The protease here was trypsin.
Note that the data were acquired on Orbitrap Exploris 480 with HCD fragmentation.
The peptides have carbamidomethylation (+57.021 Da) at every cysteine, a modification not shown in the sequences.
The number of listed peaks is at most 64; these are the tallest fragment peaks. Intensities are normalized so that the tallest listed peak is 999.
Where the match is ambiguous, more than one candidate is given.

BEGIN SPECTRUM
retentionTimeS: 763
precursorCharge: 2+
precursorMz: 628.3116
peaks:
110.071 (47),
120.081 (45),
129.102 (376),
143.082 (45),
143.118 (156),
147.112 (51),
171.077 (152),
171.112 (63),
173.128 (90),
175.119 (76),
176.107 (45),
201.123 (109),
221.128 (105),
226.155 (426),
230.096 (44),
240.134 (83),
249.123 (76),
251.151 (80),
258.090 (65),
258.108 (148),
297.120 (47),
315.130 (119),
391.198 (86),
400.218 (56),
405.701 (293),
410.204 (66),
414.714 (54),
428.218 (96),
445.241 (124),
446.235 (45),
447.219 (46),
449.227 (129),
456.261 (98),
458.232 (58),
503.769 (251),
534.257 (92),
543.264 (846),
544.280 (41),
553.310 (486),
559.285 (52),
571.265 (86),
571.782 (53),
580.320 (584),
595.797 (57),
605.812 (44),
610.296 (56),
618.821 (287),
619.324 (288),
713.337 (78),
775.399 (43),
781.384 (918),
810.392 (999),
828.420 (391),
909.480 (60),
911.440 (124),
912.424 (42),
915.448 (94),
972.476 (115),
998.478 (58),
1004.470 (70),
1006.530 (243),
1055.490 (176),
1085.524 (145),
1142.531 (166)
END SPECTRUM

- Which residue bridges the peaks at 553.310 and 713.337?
  They sit 160.027 apart, and that matches cysteine (C) with carbamidomethylation (residue mass 160.031).

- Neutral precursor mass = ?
  Taking the proton mass 1.00728 off the m/z and then multiplying by 2 gives 1254.609 Da.

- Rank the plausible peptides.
  ISGSTPCPPPSR, firm

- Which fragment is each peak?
    173.128 a2
  175.119 y1
  201.123 b2
  240.134 b3-H2O
  405.701 y7 2+
  428.218 b5-H2O
  447.219 y8-H2O 2+
  456.261 y4
  553.310 y5
  713.337 y6
  810.392 y7
  911.440 y8
  998.478 y9
  1055.490 y10
  1142.531 y11

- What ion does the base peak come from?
  The peak at m/z 810.392 belongs to y7, i.e. the last 7 residues (PCPPPSR), charge 1+.

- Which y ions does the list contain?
  y1, y4, y5, y6, y7, y8, y9, y10 and y11.